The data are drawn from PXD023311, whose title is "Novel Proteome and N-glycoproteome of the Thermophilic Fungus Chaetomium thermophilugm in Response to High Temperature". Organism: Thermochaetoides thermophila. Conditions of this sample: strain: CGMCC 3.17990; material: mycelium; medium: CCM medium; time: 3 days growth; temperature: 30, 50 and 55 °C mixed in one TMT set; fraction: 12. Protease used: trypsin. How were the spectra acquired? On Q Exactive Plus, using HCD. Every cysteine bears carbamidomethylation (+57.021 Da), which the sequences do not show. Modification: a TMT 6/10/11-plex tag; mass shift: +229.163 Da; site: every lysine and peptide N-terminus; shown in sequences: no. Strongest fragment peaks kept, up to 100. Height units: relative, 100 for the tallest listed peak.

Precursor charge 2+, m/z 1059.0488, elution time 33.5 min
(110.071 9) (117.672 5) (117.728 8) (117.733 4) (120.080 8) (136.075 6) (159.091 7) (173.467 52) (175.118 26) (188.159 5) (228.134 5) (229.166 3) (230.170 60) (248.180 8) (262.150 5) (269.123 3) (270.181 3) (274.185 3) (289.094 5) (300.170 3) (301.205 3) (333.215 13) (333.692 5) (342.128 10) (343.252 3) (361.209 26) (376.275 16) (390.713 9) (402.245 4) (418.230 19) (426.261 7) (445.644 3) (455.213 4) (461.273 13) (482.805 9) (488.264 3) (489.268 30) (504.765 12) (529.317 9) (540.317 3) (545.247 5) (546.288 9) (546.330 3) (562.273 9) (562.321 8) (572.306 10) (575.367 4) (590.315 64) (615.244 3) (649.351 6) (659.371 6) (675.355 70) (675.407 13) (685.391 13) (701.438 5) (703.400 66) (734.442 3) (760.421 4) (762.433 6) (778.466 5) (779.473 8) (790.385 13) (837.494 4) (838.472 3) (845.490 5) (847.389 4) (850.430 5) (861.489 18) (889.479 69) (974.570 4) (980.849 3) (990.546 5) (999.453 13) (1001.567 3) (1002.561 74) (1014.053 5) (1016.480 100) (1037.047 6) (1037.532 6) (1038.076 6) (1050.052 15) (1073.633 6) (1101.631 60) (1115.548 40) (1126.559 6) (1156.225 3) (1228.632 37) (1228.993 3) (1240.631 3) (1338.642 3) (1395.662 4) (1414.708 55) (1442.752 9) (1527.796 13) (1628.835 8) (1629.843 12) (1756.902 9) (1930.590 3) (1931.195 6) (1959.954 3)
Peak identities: 175.118 = y1 +R; 274.185 = y2 +V; 402.245 = y3 +Q; 562.273 = y4 +C; 675.355 = y5 +I; 790.385 = y6 +D; 1016.480 = y8 +PE; 1115.548 = y9 +V; 1228.632 = y10 +L; 1414.708 = y11 +W; 1527.796 = y12 +I; 1628.835 = y13 +T; 1756.902 = y15 +GA; 361.209 = b1 +M; 418.230 = b2 +G; 489.268 = b3 +A; 590.315 = b4 +T; 703.400 = b5 +I; 889.479 = b6 +W; 1002.561 = b7 +L; 1101.631 = b8 +V; 1442.752 = b11 +PED; 545.247 = y4-NH3; 999.453 = y8-NH3; 572.306 = b4-H2O; 685.391 = b5-H2O; 333.215 = a1; 461.273 = a3; 562.321 = a4; 675.407 = a5; 974.570 = a7; 1073.633 = a8; 1050.052 = precursor-H2O^2+; 228.134 = int. QV; 289.094 = int. CQ; 300.170 = int. IW; 342.128 = int. PED; 455.213 = int. PEDI; 615.244 = int. PEDIC; 159.091 = immonium W; 230.170 = whole tag; 1629.843 = y13 iso1
Best candidate: MGATIWLVPEDICQVR, probability 0.90
Modified residues: only the fixed ones
Monoisotopic mass: 2116.1012 Da
Share of listed intensity explained: 73%
Cleavages seen: 14 of 15
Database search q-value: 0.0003
Protein match: Fimbrin (CTHT_0045270, G0S9B9)
Protein positions: 615-630
Taxon: Chaetomium thermophilum